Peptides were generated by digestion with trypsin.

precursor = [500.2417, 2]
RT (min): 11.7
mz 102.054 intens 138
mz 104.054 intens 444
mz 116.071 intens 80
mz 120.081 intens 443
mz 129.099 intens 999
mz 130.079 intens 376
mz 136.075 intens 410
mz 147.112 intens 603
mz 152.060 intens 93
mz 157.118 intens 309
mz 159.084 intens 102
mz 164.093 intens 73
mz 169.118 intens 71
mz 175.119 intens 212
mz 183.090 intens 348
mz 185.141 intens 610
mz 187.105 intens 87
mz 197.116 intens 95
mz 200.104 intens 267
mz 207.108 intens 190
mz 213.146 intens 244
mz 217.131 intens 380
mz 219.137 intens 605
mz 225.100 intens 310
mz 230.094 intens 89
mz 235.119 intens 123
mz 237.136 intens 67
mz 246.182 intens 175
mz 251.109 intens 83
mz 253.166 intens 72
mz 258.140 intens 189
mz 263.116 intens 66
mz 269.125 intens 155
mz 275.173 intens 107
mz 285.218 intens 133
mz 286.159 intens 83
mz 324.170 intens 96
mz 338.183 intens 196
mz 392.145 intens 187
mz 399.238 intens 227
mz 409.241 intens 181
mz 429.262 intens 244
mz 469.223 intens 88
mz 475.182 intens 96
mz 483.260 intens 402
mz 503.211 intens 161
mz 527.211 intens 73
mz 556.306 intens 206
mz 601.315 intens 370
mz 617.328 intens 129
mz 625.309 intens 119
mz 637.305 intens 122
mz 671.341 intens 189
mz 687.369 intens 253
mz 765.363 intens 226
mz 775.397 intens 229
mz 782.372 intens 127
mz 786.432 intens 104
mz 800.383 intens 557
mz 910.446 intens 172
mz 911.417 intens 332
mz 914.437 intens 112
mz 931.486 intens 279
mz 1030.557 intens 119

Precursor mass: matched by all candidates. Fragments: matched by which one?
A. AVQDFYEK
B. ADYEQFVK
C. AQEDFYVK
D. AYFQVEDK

Answer: C
b and y ion matches: 1 for A, 2 for B, 7 for C and 2 for D.

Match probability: 0.99
Labelled peaks:
147.11	y1
246.18	y2
409.24	y3
556.31	y4
671.34	y5
800.38	y6
200.10	b2
782.37	y6-H2O
910.45	y7-H2O
911.42	y7-NH3
392.15	EDF internal
102.05	immonium E
120.08	immonium F
136.08	immonium Y